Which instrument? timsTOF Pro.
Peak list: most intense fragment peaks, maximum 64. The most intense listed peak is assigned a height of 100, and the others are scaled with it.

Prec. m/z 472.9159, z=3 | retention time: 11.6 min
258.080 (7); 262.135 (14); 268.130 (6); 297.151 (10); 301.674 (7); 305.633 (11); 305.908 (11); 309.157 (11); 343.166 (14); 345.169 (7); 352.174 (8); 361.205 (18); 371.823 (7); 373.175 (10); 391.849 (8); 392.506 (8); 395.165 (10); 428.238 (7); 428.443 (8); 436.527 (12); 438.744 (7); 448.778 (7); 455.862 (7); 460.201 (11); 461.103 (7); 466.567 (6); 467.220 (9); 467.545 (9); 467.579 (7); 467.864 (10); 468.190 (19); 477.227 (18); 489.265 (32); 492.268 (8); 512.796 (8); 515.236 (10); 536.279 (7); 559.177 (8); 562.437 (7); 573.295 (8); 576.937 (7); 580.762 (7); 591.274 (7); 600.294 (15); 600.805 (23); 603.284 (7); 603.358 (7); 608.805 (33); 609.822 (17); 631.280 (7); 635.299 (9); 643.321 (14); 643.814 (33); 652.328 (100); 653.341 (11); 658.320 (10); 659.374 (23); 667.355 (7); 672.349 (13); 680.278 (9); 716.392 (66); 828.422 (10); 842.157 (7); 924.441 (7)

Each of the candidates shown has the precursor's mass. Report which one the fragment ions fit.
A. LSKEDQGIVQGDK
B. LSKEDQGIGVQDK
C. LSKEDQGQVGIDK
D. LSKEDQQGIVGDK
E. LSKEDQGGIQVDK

Choice E, LSKEDQGGIQVDK.

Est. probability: 99%
Peak annotations:
* 262.14 = y2 +DK
* 361.21 = y3 +V
* 489.27 = y4 +Q
* 301.67 = y5(2+) +I
* 659.37 = y6 +G
* 716.39 = y7 +G
* 608.81 = y11(2+)
* 652.33 = y12(2+) +S
* 573.30 = b5
* 600.29 = y11-17(2+)
* 643.32 = y12-18(2+)
* 643.81 = y12-17(2+)
* 460.20 = int(SKED)